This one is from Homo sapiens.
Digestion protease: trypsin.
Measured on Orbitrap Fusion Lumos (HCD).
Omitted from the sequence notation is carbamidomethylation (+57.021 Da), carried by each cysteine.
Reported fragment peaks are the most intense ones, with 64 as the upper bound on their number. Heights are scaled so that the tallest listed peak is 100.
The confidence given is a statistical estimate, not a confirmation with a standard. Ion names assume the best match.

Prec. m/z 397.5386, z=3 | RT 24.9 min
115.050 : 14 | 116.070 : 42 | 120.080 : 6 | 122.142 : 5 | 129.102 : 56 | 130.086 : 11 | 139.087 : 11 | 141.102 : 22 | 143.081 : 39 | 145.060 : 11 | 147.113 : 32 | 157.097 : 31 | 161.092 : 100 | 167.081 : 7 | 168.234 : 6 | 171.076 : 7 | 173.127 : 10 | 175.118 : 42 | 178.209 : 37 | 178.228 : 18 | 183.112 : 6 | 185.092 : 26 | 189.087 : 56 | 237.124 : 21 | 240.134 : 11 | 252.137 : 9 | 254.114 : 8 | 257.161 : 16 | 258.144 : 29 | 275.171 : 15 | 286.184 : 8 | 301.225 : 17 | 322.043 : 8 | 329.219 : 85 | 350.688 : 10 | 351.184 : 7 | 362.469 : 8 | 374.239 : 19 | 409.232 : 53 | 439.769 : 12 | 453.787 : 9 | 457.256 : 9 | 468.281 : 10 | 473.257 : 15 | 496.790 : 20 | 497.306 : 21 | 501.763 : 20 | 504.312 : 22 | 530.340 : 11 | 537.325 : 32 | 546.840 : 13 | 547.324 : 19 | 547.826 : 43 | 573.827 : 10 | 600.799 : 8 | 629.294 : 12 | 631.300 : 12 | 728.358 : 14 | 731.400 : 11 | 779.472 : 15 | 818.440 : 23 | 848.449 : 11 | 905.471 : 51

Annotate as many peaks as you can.
147.113 (y1), 275.171 (y2), 374.239 (y3), 731.400 (y5), 818.440 (y6), 905.471 (y7), 501.763 (y8^2), 189.087 (b2), 129.102 (y1-H2O), 130.086 (y1-NH3), 257.161 (y2-H2O), 171.076 (b2-H2O), 161.092 (a2), 258.144 (a3), 728.358 (int. PSSDK(gg)V)

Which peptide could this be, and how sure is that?
TSPSSDK(gg)VQK
Reliability: 0.99

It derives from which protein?
Vitamin K-dependent gamma-carboxylase (GGCX, P38435), residues 10 to 19.

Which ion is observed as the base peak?
Identity of m/z 161.092: a2 - the first 2 residues (TS), charge 1+, minus CO.